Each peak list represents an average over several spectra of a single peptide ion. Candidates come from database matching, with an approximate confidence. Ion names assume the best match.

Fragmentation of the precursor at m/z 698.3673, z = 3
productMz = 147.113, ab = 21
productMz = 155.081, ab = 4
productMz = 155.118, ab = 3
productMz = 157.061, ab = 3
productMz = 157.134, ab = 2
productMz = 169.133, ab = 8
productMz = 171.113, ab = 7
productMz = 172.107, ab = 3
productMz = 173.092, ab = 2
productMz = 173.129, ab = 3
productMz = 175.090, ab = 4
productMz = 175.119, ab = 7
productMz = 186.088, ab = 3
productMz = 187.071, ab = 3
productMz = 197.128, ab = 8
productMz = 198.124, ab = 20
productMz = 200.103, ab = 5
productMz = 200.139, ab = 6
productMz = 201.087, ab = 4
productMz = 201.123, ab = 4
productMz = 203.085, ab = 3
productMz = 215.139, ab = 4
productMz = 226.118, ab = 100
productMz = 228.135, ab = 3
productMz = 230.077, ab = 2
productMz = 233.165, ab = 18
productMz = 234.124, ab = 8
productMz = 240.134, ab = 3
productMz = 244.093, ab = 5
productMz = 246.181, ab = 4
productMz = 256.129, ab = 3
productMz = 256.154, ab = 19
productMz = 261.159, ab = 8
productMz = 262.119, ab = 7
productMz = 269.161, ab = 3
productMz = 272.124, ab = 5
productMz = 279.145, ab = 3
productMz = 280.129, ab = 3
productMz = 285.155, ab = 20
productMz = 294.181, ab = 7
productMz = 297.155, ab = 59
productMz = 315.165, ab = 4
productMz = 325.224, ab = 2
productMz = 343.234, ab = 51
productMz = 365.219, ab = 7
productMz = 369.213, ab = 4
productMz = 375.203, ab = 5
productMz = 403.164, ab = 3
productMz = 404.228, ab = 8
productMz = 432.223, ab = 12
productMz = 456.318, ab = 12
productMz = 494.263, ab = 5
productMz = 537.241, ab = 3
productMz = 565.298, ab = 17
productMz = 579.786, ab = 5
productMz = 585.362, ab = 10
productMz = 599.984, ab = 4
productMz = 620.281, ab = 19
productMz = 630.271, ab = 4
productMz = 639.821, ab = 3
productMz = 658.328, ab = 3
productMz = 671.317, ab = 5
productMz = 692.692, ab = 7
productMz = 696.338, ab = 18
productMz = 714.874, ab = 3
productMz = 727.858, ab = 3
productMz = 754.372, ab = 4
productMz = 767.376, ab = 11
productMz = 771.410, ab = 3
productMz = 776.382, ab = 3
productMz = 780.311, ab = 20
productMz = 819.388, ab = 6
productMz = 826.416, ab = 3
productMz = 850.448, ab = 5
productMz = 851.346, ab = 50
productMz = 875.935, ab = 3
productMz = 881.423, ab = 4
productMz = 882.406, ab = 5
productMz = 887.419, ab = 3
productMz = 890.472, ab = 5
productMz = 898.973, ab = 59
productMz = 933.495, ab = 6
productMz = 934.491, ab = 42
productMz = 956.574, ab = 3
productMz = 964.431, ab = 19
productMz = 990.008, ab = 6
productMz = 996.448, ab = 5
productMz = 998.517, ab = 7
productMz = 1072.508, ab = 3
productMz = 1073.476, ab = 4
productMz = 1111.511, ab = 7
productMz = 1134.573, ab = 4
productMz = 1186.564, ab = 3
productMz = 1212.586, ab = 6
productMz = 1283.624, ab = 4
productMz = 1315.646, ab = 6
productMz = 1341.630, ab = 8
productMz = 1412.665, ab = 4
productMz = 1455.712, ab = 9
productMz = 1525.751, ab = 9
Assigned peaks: 147.113 (y1), 155.081 (int(PG)), 169.133 (int(PV-28)), 171.113 (int(IG)), 172.107 (int(QA-28)), 197.128 (int(PV)), 198.124 (a2), 200.103 (int(QA)), 215.139 (int(TL)), 226.118 (b2), 246.181 (y2), 256.129 (int(PGT)), 269.161 (a3), 279.145 (b3-18), 280.129 (b3-17), 297.155 (b3), 325.224 (y3-18), 343.234 (y3), 369.213 (int(PGTL)), 456.318 (y4), 585.362 (y5), 658.328 (y12^2), 692.692 (precursor-17^3), 714.874 (y13^2), 771.410 (y14^2), 819.388 (b16^2), 850.448 (y16^2), 875.935 (b17^2), 898.973 (y17^2), 934.491 (y18^2), 990.008 (y19-17^2), 998.517 (y19^2), 1315.646 (y12)
Assignment: PQAPGTLIGASRDEDELPVK
Confidence: 99%
Chemical formula: C90H149N25O32
Calculated mass: 2092.0800 Da
Matched intensity: 50%
Bond coverage: 12 of 19

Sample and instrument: The sample was sourced from Escherichia coli. Note that fragmentation was by HCD.